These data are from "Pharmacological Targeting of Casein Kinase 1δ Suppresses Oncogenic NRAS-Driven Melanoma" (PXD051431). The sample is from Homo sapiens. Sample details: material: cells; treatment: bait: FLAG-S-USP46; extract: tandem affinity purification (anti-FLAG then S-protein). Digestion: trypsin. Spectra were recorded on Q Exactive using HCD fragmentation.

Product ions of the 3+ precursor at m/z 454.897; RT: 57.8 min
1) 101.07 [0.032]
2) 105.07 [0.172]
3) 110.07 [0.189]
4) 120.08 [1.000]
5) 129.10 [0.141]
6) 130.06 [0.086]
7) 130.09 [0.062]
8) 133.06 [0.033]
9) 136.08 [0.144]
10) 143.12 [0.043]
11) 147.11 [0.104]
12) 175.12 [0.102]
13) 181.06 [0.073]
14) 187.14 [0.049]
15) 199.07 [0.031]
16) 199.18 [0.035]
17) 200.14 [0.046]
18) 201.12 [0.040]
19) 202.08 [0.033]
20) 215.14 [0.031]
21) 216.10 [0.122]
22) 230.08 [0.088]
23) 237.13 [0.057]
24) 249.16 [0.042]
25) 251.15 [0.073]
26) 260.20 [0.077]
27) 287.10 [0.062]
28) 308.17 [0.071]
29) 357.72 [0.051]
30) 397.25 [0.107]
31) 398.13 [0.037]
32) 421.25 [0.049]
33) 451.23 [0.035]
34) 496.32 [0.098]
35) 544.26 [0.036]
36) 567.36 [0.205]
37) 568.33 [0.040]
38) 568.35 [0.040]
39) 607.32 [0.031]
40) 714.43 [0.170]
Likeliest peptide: SQNDGFFAVHLK
Match confidence: 99%
Modifications: none; Molecular formula: C62H91N17O18; Monoisotopic mass: 1361.6728 Da; Protein match: Unconventional myosin-Ib (MYO1B, O43795); Taxon: Homo sapiens; Neutral mass: 1361.669 Da
Peak assignments:
1) 101.07 [0.032] "imm Q"
2) 105.07 [0.172] "?"
3) 110.07 [0.189] "imm H"
4) 120.08 [1.000] "imm F"
5) 129.10 [0.141] "y1-H2O"
6) 130.06 [0.086] "?"
7) 130.09 [0.062] "y1-NH3"
8) 133.06 [0.033] "?"
9) 136.08 [0.144] "?"
10) 143.12 [0.043] "?"
11) 147.11 [0.104] "y1"
12) 175.12 [0.102] "?"
13) 181.06 [0.073] "?"
14) 187.14 [0.049] "?"
15) 199.07 [0.031] "b2-NH3"
16) 199.18 [0.035] "?"
17) 200.14 [0.046] "?"
18) 201.12 [0.040] "?"
19) 202.08 [0.033] "ND-CO internal"
20) 215.14 [0.031] "?"
21) 216.10 [0.122] "b2"
22) 230.08 [0.088] "ND internal"
23) 237.13 [0.057] "VH internal"
24) 249.16 [0.042] "?"
25) 251.15 [0.073] "HL internal"
26) 260.20 [0.077] "y2"
27) 287.10 [0.062] "NDG internal"
28) 308.17 [0.071] "AVH internal"
29) 357.72 [0.051] "y6(2+)"
30) 397.25 [0.107] "y3"
31) 398.13 [0.037] "?"
32) 421.25 [0.049] "AVHL internal"
33) 451.23 [0.035] "?"
34) 496.32 [0.098] "y4"
35) 544.26 [0.036] "?"
36) 567.36 [0.205] "y5"
37) 568.33 [0.040] "?"
38) 568.35 [0.040] "?"
39) 607.32 [0.031] "?"
40) 714.43 [0.170] "y6"